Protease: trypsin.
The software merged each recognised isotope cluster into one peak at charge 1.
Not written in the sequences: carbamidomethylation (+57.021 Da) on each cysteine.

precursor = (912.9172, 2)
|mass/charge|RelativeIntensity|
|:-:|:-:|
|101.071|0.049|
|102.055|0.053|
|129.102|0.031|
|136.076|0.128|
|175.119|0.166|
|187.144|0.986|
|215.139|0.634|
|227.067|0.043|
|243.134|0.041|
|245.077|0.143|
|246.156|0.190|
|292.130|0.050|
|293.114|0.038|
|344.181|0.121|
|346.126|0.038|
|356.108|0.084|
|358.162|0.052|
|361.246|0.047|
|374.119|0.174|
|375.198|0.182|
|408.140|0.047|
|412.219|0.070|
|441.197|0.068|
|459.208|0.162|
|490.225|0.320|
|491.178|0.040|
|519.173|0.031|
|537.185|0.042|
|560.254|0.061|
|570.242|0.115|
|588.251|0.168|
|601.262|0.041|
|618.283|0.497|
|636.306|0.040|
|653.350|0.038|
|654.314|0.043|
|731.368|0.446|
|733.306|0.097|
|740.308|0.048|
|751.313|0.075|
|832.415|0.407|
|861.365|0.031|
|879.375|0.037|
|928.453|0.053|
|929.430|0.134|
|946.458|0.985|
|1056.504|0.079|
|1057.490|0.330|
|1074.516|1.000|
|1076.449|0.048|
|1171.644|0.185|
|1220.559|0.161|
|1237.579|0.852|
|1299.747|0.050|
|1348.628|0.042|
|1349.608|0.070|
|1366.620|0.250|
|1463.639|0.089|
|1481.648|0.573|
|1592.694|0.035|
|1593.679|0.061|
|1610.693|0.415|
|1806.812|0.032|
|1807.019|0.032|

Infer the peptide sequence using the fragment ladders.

Precursor m/z 912.9172 at 2+ works out to 1823.820 Da neutral mass.

The y-ion series, read from the C-terminus, with a start of 19.018 (water plus a proton):
y1 175.119: +156.101 = R
y2 246.156: +71.037 = A
y3 375.198: +129.042 = E
y4 490.225: +115.027 = D
y5 618.283: +128.058 = Q
y6 731.368: +113.085 = L/I
y7 832.415: +101.047 = T
y8 946.458: +114.043 = N
y9 1074.516: +128.058 = Q
y10 1237.579: +163.063 = Y
y11 1366.620: +129.041 = E
y12 1481.648: +115.028 = D
y13 1610.693: +129.045 = E
MH+ exceeds the last y ion by 214.13, corresponding to a gap that could be L/I + T

b ions in order from the N-terminus, measured from a proton (1.007):
b2 215.139: +214.132 = a gap that could be L/I + T
b3 344.181: +129.042 = E
b4 459.208: +115.027 = D
b5 588.251: +129.043 = E
b6 751.313: +163.062 = Y
b7 879.375: +128.062 = Q

Combined: [gap 214.132]EDEYQNTLQDEAR. These steps give only the mass of each gap. L is written for L/I.

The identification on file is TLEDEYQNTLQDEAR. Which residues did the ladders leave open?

214.132 = TL (calculated 214.132)
The whole peptide comes to 1823.817 Da, against 1823.820 measured.

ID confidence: 99%
Matched peaks: 1074.516 is y9 | 187.144 is a2 | 946.458 is y8 | 1237.579 is y10 | 215.139 is b2 | 1481.648 is y12 | 618.283 is y5 | 731.368 is y6 | 1610.693 is y13 | 832.415 is y7 | 1057.490 is y9-NH3 | 490.225 is y4 | 1366.620 is y11 | 246.156 is y2 | 375.198 is y3 | 374.119 is internal-EDE | 588.251 is b5 | 175.119 is y1 | 459.208 is b4 | 1220.559 is y10-NH3 | 245.077 is internal-ED | 929.430 is y8-NH3 | 136.076 is immonium Y | 344.181 is b3 | 570.242 is b5-H2O | 733.306 is b6-H2O | 1463.639 is y12-H2O | 356.108 is internal-EDE-H2O | 1056.504 is y9-H2O | 751.313 is b6 | 441.197 is b4-H2O | 560.254 is a5 | 102.055 is immonium E | 928.453 is y8-H2O | 358.162 is internal-LED | 292.130 is internal-YQ | 101.071 is immonium Q | 1076.449 is b9-H2O | 408.140 is internal-DEY | 227.067 is internal-ED-H2O | 537.185 is internal-EDEY | 601.262 is y5-NH3 | 243.134 is internal-LE | 293.114 is internal-EY | 879.375 is b7 | 1592.694 is y13-H2O | 861.365 is b7-H2O